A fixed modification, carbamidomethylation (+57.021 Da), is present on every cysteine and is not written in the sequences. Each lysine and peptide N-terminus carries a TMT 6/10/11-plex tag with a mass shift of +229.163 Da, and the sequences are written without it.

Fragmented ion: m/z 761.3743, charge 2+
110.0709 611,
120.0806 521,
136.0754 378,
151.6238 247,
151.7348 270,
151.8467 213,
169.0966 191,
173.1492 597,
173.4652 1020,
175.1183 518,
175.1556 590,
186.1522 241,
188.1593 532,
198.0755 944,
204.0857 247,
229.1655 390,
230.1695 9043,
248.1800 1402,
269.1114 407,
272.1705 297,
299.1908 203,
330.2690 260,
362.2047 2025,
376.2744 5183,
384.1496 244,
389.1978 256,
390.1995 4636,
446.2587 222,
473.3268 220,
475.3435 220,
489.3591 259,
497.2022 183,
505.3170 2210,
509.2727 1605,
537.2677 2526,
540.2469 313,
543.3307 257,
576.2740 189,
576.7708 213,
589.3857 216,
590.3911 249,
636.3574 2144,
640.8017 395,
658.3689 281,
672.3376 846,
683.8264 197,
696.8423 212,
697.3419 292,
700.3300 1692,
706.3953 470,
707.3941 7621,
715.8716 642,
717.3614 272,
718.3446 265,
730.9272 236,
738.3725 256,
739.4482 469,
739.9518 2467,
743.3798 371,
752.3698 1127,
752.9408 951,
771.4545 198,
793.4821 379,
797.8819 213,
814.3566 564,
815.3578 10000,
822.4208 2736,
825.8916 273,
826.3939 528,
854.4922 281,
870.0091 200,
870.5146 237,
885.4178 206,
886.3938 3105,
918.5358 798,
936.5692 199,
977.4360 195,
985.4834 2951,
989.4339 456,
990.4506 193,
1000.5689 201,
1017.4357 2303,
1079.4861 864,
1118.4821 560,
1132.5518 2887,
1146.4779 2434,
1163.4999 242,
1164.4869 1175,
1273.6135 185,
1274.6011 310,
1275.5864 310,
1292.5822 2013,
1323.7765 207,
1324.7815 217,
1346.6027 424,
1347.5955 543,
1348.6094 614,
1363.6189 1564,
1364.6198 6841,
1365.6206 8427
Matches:
#1 CFYDAMEK: 0.99
Formula: C62[13C]8H106N12[15N]2O19S2 | Bond coverage: 7 of 7 | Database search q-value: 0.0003 | Organism: Chaetomium thermophilum | Stretches of unproven order: none
What each peak is: 815.3578 is b4, 230.1695 is intact tag, 707.3941 is y4, 376.2744 is y1, 390.1995 is b1, 886.3938 is b5, 985.4834 is y6, 1132.5518 is y7, 822.4208 is y5, 537.2677 is b2, 1146.4779 is b7, 1017.4357 is b6, 505.3170 is y2, 636.3574 is y3, 362.2047 is a1, 700.3300 is b3, 509.2727 is a2, 752.3698 is precursor-H2O²⁺, 672.3376 is a3, 1118.4821 is a7, 120.0806 is immonium F, 989.4339 is a6, 136.0754 is immonium Y, 497.2022 is FYDA internal

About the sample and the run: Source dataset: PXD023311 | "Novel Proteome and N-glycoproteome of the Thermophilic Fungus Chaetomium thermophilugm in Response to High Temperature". The sample is from Thermochaetoides thermophila. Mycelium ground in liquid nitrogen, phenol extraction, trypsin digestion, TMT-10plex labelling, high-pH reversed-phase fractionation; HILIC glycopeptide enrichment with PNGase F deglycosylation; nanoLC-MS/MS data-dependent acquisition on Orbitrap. Recorded for this sample: strain: CGMCC 3.17990; material: mycelium; medium: CCM medium; time: 3 days growth; temperature: 30, 50 and 55 °C mixed in one TMT set; fraction: 17. Digestion: trypsin. MS2 spectra: HCD, acquired on Q Exactive Plus.